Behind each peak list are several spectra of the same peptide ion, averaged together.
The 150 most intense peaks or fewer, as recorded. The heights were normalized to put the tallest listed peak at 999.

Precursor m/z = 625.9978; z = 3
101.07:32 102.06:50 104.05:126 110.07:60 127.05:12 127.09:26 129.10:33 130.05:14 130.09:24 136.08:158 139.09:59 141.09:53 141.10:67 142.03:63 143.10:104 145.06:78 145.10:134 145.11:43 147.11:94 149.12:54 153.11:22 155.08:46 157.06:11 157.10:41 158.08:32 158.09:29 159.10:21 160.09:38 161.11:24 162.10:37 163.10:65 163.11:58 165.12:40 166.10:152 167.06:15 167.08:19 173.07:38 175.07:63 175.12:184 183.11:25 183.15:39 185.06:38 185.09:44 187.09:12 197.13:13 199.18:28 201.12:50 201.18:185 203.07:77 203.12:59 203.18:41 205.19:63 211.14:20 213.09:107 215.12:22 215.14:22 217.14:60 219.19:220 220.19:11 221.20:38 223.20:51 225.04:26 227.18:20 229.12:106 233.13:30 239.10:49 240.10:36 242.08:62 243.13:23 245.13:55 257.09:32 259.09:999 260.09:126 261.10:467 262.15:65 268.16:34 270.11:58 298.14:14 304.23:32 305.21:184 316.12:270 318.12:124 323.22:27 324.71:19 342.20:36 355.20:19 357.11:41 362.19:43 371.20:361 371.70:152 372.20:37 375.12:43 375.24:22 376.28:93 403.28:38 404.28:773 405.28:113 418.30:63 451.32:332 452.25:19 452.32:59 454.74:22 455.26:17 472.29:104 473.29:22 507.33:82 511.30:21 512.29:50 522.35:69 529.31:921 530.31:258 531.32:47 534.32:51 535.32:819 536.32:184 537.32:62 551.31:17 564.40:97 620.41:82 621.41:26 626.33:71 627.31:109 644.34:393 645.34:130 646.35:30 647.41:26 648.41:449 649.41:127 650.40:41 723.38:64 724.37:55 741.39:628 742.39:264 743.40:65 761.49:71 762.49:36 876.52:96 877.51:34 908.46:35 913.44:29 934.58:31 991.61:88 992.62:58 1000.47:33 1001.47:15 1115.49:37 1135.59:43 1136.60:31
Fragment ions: 175.12: y1, 262.15: y2, 375.24: y3, 472.29: y4, 529.31: y5, 644.34: y6, 741.39: y7, 371.20: y7^2+, 913.44: y9, 1000.47: y10, 1115.49: y11, 404.28: b1, 535.32: b2, 648.41: b3, 761.49: b4, 876.52: b5, 1135.59: b8, 158.09: y1-NH3, 455.26: y4-NH3, 511.30: y5-H2O, 512.29: y5-NH3, 723.38: y7-H2O, 724.37: y7-NH3, 362.19: y7-H2O^2+, 376.28: a1, 507.33: a2, 620.41: a3, 127.05: internal-SG-H2O, 127.09: internal-GP-CO, 145.06: internal-SG, 155.08: internal-GP, 175.07: internal-DS-CO, 183.11: internal-LS-H2O, 183.15: internal-PL-CO, 185.06: internal-DS-H2O, 185.09: internal-DP-CO, 199.18: internal-IL-CO, 201.12: internal-LS, 203.07: internal-DS, 211.14: internal-PL, 213.09: internal-DP, 217.14: internal-MI-CO, 227.18: internal-IL, 229.12: internal-LD, 242.08: internal-DSG-H2O, 245.13: internal-MI, 260.09: internal-DSG, 268.16: internal-GPL, 270.11: internal-GDP, 342.20: internal-ILD, 355.20: internal-GPLS, 375.12: internal-DSGD, 104.05: M immonium, 305.21: whole tag, 371.70: y7^2+ M+1, 372.20: y7^2+ M+2, 405.28: b1 M+1, 473.29: y4 M+1, 530.31: y5 M+1, 531.32: y5 M+2, 536.32: b2 M+1, 537.32: b2 M+2, 621.41: a3 M+1, 645.34: y6 M+1, 646.35: y6 M+2, 649.41: b3 M+1, 650.40: b3 M+2, 742.39: y7 M+1, 743.40: y7 M+2, 762.49: b4 M+1, 877.51: b5 M+1, 1001.47: y10 M+1, 1136.60: b8 M+1
Possible sequences:
1. [iTRAQ8plex]-VMILDSGDPN[Deamidated]GPLSR (0.99)
PTMs: an iTRAQ 8-plex tag on the N-terminus and deamidation on N10
Matched intensity: 60%
Backbone bonds with an ion: 13 of 14
From protein: LPS-assembly lipoprotein LptE (lptE, P0ADC1)
Order taken from the database: G7-D8

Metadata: Sample source (organism): Escherichia coli. Fragmentation method: HCD.